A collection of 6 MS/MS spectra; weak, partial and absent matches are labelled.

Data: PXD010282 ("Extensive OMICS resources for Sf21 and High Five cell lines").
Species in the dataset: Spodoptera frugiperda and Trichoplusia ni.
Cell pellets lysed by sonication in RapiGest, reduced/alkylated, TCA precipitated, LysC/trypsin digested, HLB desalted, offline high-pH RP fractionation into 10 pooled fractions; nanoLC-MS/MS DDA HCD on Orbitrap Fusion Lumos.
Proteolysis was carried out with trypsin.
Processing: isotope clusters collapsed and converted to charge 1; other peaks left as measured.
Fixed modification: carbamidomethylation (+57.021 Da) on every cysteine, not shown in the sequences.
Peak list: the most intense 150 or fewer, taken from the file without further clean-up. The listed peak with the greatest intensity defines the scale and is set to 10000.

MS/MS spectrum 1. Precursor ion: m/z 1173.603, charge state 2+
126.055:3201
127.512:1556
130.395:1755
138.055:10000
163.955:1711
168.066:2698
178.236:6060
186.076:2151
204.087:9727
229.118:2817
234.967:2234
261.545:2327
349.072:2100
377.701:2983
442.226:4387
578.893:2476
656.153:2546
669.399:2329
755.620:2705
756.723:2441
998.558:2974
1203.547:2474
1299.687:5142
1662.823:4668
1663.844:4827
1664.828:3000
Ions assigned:
229.118,b2
442.226,b4
669.399,y6
998.558,y9
1299.687,y12
1662.823,y15
Best hit: DIVNLQSEFSDVTLDRPAPTK at M+1 (prob. 90%)

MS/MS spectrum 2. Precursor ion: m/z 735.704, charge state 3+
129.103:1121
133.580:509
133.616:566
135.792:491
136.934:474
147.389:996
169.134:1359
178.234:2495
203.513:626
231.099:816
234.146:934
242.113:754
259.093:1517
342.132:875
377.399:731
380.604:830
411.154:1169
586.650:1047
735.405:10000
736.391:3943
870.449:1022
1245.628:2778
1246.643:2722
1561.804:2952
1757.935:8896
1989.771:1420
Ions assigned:
129.103,y1-18
231.099,a2
234.146,y2
259.093,b2
342.132,b3-18
1245.628,y11
1561.804,y14
1757.935,y16
Best hit: EETSPVTSKPQLSEVDKDSK at M+1 (prob. 90%)

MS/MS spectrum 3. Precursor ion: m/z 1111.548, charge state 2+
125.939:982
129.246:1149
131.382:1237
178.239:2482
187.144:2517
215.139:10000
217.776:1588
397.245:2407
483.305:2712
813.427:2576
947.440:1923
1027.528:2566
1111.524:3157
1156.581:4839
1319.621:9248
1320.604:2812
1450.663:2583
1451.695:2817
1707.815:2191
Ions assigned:
187.144,a2
215.139,b2
397.245,b4-18
483.305,y4
813.427,y7
947.440,y16^2
1027.528,y9
1156.581,y10
1319.621,y11
1450.663,y12
Best hit: TLLSVEQMYEDVSQDHAKK at M+1 (prob. 90%)

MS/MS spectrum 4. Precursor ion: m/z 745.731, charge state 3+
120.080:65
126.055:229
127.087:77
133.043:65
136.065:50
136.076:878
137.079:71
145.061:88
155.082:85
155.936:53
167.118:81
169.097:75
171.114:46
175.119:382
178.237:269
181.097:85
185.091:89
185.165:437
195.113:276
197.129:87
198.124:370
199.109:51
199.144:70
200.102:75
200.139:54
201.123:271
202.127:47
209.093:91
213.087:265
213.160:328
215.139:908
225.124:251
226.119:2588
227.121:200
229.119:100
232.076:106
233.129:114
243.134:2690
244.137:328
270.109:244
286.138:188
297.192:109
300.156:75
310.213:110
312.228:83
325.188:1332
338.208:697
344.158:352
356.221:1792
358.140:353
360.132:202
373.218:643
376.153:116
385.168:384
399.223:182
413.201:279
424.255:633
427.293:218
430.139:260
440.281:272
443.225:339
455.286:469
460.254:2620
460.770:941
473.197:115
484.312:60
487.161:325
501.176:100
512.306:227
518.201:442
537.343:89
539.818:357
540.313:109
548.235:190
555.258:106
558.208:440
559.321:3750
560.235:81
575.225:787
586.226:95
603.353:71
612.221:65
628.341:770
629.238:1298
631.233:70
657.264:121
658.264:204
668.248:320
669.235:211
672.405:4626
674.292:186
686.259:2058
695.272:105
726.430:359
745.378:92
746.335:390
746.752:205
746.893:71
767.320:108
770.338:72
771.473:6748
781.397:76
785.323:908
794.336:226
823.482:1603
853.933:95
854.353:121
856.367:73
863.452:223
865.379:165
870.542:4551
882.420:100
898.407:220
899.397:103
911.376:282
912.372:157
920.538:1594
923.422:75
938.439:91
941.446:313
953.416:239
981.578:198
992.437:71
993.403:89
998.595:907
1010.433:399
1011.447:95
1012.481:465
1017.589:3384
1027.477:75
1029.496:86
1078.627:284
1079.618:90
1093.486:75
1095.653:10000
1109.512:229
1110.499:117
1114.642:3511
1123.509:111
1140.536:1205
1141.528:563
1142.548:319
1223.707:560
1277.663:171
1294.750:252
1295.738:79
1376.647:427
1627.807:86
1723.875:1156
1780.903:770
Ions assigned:
127.087,int. GP-28
133.043,immonium C(cam)
155.082,int. GP
171.114,int. PT-28
175.119,y1
181.097,int. PT-18
185.091,int. SP
185.165,int. IV-28
198.124,int. QP-28
199.109,int. PT
199.144,int. VV
200.102,int. AQ
213.087,int. PN[+0.9840]
213.160,int. IV
215.139,a2
225.124,b2-18
226.119,int. QP
227.121,int. QP isotope
232.076,int. CA
243.134,b2
244.137,b2 isotope
270.109,int. GPN[+0.9840]
286.138,int. SPT
312.228,int. VVI
325.188,int. PQV
338.208,b3-18
356.221,b3
360.132,int. CAQ
373.218,y3
424.255,int. PQVV
427.293,a4
430.139,int. PN[+0.9840]GC
443.225,y4-17
455.286,b4
460.254,y4
484.312,a5
501.176,int. PN[+0.9840]GCA
512.306,b5
537.343,int. PQVVI
539.818,y10-17^2
559.321,y5
603.353,y11-18^2
629.238,int. PN[+0.9840]GCAQ
672.405,y6
771.473,y7
853.933,y16-17^2
870.542,y8
923.422,b9-18
941.446,b9
981.578,y9-17
998.595,y9
1012.481,b10
1078.627,y10-17
1095.653,y10
1123.509,b11-17
1140.536,b11
1223.707,y11
1294.750,y12
1723.875,y16
1780.903,y17
Best hit: ELIVGPN[+0.9840]GCAQPQVVIVSPTR (prob. 95%)

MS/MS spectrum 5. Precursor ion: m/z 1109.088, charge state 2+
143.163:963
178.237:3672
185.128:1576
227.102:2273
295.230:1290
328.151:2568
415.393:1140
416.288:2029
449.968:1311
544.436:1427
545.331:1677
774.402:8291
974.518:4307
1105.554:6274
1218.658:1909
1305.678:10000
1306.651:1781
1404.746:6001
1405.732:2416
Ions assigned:
185.128,b2
227.102,int. PE
328.151,int. TPE
416.288,y4
545.331,y5
774.402,y7
974.518,y9
1105.554,y10
1305.678,y12
1404.746,y13
Best hit: ALTPETSLVSIMTVNN[+0.9840]EIGVK (prob. 75%); or ALTPETSLVSIMTVN[+0.9840]NEIGVK (prob. 15%)

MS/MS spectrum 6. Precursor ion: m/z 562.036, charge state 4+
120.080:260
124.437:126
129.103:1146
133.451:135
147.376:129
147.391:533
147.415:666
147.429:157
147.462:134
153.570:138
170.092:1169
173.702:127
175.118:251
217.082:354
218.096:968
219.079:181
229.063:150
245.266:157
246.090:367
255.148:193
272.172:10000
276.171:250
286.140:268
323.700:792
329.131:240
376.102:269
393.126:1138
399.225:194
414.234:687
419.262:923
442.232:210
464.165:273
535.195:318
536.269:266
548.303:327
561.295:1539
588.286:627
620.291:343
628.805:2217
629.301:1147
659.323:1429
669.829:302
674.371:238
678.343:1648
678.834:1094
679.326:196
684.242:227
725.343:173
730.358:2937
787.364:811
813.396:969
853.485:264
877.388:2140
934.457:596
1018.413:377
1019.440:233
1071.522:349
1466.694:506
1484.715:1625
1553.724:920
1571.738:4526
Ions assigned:
120.080,immonium F
129.103,y1-18
276.171,b2
286.140,int. N[+0.9840]GL
399.225,int. N[+0.9840]GLI
414.234,int. KN[+0.9840]GL
419.262,y4
536.269,y10^2
548.303,y5
620.291,y12-17^2
628.805,y12^2
669.829,y13-17^2
678.343,y13^2
934.457,y9
1071.522,y10
1466.694,y14-18
1484.715,y14
1553.724,y15-18
1571.738,y15
Best hit: FKN[+0.9840]GLISEVGQHSNNAEGSKK (prob. 90%)